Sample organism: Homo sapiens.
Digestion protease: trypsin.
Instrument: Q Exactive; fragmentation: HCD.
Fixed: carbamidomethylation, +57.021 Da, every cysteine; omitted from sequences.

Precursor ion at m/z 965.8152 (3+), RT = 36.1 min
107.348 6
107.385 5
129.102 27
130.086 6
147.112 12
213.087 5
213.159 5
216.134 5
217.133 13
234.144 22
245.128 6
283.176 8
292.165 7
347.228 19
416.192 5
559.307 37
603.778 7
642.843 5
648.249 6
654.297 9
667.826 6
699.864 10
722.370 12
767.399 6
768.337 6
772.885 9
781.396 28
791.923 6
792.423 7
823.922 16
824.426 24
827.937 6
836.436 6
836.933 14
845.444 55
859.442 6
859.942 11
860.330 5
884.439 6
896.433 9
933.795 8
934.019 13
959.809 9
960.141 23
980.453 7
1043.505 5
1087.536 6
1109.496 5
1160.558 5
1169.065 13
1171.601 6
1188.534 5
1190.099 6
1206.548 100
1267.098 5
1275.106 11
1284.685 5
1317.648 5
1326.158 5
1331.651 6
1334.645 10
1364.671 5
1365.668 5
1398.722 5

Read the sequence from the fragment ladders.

Precursor at m/z 965.8152 and 3+, hence neutral mass 2894.424 Da.

y ions: C-terminus first, starting mass water plus a proton (19.018):
y1 147.112: +128.094 = K
y2 234.144: +87.032 = S
y3 347.228: +113.084 = L/I
y5 559.307: +212.079 = tentatively D + P, order unknown
y6 722.370: +163.063 = Y
y8 980.453: +258.083 = a mass that would fit E + E
y9 1109.496: +129.043 = E
y10 1206.548: +97.052 = P
y11 1334.645: +128.097 = K
From the last y ion up to MH+: 1560.79 = an unassigned stretch

b series, N-terminal residue first, counted from a proton (1.007):
b2 245.128: +244.121 = tentatively F + P, or L/I + M, order unknown
b4 416.192: +171.064 = tentatively G + N, order unknown
b6 654.297: +238.105 = tentatively H + T, order unknown
b7 768.337: +114.040 = N
b8 896.433: +128.096 = K
b9 1043.505: +147.072 = F
b10 1171.601: +128.096 = K
b11 1284.685: +113.084 = L/I
b12 1398.722: +114.037 = N

The complement of y 1334.645 lies 163.07 from b 1398.722: Y

Together the steps give [244.121 Da][171.064 Da][238.105 Da]NKFKLNYKPE[258.083 Da]Y[212.079 Da]LSK, with each open stretch written as its mass. Leu and Ile weigh the same, so both are written L.

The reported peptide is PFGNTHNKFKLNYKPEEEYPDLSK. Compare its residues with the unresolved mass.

PF weighs 244.121, for the gap of 244.121.
GN weighs 171.064, for the gap of 171.064.
TH weighs 238.107, for the gap of 238.105.
EE weighs 258.085, for the gap of 258.083.
PD weighs 212.080, for the gap of 212.079.
Calculated mass 2894.424 Da; observed 2894.424 Da.

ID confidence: very strong, 99%
Fragment assignments: y1 +K 147.11 | y2 +S 234.14 | y3 +L 347.23 | y5 +PD 559.31 | y6 +Y 722.37 | y8 +EE 980.45 | y9 +E 1109.50 | y10 +P 1206.55 | y10++ 603.78 | y11 +K 1334.65 | y11++ 667.83 | y19++ 1190.10 | y22++ +GNT 1326.16 | y22+++ 884.44 | b2 +PF 245.13 | b4 +GN 416.19 | b6 +TH 654.30 | b7 +N 768.34 | b8 +K 896.43 | b9 +F 1043.51 | b10 +K 1171.60 | b11 +L 1284.69 | b11++ 642.84 | b12 +N 1398.72 | b12++ 699.86 | b13++ +Y 781.40 | b14++ +K 845.44 | b18++ 1087.54 | b19++ +Y 1169.07 | b21++ +PD 1275.11 | b22++ +L 1331.65 | y1-H2O 129.10 | y1-NH3 130.09 | y2-H2O 216.13 | y10-H2O 1188.53 | y22-NH3++ 1317.65 | b13-NH3++ 772.89 | b14-H2O++ 836.44 | b14-NH3++ 836.93 | b19-NH3++ 1160.56 | a2 217.13 | precursor-H2O+++ 959.81 | precursor-NH3+++ 960.14 | PD internal 213.09 | YK internal 292.17 | PEEEY internal 648.25